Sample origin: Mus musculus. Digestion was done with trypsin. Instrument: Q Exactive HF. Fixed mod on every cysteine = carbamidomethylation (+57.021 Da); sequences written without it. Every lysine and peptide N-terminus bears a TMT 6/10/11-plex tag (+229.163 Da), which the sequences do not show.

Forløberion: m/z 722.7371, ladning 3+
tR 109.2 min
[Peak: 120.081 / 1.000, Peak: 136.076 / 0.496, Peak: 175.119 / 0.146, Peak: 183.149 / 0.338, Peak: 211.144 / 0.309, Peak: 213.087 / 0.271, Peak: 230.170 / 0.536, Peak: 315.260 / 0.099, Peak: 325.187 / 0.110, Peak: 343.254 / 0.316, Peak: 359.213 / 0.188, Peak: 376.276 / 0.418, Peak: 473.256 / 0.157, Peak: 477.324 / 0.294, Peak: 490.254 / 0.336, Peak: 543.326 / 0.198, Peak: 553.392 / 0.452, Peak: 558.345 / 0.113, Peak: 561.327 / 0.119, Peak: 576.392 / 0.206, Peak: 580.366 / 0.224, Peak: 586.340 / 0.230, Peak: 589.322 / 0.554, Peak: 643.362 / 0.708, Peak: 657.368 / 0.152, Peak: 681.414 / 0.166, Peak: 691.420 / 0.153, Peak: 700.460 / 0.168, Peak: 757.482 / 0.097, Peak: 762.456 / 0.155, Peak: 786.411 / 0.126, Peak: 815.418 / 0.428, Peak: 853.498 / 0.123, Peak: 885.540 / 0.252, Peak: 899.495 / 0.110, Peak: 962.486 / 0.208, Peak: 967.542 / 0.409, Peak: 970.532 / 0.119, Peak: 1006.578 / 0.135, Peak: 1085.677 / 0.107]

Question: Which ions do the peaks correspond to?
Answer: 376.276 -> y1 +K, 580.366 -> y3 +GF, 681.414 -> y4 +T, 1006.578 -> y7 +PDL, 359.213 -> b1 +E, 490.254 -> b2 +M, 589.322 -> b3 +V, 815.418 -> b5 +PE, 962.486 -> b6 +F, 561.327 -> a3, 120.081 -> immonium F, 230.170 -> tag ion

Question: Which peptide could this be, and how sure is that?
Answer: EMVPEFVVPDLTGFK (prob. 0.99)
Further peaks fit a co-eluting peptide: EGGLGPLNIPLLADVTK (3+, m/z 722.44): 473.256 -> b3, 477.324 -> y2, 576.392 -> y3, 586.340 -> b4, 643.362 -> b5, 691.420 -> y4, 762.456 -> y5, 853.498 -> b7, 967.542 -> b8, 1085.677 -> y8